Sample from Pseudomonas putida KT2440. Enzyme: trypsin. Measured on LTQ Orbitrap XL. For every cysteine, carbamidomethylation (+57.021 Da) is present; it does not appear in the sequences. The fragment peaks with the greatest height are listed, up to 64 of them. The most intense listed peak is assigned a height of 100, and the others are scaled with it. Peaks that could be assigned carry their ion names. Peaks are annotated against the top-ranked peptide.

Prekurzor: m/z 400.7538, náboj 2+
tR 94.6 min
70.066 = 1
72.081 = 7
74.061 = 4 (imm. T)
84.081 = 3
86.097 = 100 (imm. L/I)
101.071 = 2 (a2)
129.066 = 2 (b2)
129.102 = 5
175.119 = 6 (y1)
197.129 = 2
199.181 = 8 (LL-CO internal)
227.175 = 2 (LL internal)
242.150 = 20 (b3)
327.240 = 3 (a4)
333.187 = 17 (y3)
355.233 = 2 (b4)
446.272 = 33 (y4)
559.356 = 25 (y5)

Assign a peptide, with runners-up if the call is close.
1. AGLLITGR, probability 99%

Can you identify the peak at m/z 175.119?
mz=175.119; ion=y1; description=the last residue (R), charge 1+

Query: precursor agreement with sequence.
The error is +1.8 ppm, given a calculated m/z of 400.7531.

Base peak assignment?
That peak, m/z 86.097, is imm. L/I: the immonium ion of leucine or isoleucine.